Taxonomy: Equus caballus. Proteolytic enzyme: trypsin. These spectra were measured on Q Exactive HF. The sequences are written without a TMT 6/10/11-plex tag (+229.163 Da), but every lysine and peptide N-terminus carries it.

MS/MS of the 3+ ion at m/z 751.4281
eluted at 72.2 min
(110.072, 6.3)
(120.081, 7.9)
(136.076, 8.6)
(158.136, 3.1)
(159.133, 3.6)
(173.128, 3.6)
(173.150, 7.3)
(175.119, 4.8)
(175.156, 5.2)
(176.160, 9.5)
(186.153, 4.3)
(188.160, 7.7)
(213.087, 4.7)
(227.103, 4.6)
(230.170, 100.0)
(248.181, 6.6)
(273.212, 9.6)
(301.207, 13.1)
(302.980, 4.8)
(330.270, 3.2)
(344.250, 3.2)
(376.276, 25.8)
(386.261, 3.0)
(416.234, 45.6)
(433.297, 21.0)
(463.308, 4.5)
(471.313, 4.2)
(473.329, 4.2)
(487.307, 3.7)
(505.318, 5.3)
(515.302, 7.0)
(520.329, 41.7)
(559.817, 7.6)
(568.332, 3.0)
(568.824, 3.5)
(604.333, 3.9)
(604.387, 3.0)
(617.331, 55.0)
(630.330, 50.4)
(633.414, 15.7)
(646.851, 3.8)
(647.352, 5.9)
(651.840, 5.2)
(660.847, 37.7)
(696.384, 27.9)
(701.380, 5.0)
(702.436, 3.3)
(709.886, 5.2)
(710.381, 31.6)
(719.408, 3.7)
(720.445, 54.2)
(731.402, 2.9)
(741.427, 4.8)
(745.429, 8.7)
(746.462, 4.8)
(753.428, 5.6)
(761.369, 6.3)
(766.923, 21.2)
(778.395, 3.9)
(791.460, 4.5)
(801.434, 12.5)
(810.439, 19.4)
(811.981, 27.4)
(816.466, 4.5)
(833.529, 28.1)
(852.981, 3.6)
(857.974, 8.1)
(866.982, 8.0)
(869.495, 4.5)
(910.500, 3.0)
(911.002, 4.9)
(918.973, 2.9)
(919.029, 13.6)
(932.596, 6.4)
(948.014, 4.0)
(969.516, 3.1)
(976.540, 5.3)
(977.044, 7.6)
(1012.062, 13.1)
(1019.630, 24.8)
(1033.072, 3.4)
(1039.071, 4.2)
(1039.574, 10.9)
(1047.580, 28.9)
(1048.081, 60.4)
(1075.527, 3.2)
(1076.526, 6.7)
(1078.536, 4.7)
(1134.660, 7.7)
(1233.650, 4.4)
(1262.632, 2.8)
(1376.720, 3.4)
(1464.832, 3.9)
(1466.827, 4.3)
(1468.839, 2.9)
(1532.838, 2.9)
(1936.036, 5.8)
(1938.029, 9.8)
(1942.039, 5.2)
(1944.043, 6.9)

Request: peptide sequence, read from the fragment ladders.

The precursor appears at m/z 751.4281 with charge 3+; its neutral mass is 2251.262 Da.

y series (read from the C-terminus; start 19.018, water plus a proton):
y1 376.276: +357.258 = K(+229.16)
y2 433.297: +57.021 = G
y3 520.329: +87.032 = S
y4 633.414: +113.085 = L/I
y5 720.445: +87.031 = S
y6 833.529: +113.084 = L/I
y7 932.596: +99.067 = V
y8 1019.630: +87.034 = S
y9 1134.660: +115.030 = D
What is left from the last y ion to MH+: 1117.61 = a gap that this step does not resolve

b series, read from the N-terminus, beginning at a proton (1.007):
b1 301.207: +300.200 = A with the terminal +229.16
b2 416.234: +115.027 = D
b3 515.302: +99.068 = V
b4 630.330: +115.028 = D
b5 761.369: +131.039 = M
b7 1233.650: +472.281 = a gap consistent with D + K(+229.16)
b? 1532.838: +299.188 = a gap that this step does not resolve

Across the two ladders, b 761.369 to the complement of y 1134.660: 357.25 = K(+229.16)

The matched peptide is ADVDMKDSVISLSGK, calculated mass 2251.270 Da. These steps cannot tell L from I.

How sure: high
Assignments: y1 (376.28), y2 (433.30), y3 (520.33), y4 (633.41), y5 (720.45), y6 (833.53), y7 (932.60), y8 (1019.63), y9 (1134.66), y10^2 (746.46), y11^2 (811.98), y12^2 (869.50), y13^2 (919.03), y14^2 (976.54), b1 (301.21), b2 (416.23), b3 (515.30), b4 (630.33), b5 (761.37), b6^2 (559.82), b7 (1233.65), b7^2 (617.33), b8^2 (660.85), b9^2 (710.38), b10 (1532.84), b10^2 (766.92), b11^2 (810.44), b12^2 (866.98), b13^2 (910.50), y5-H2O (702.44), b8-H2O^2 (651.84), b9-H2O^2 (701.38), b11-H2O^2 (801.43), b12-H2O^2 (857.97), a1 (273.21), a3 (487.31), p-H2O^3 (745.43), internal DMK (604.33), whole tag (230.17), b13^2 iso1 (911.00), y14^2 iso1 (977.04)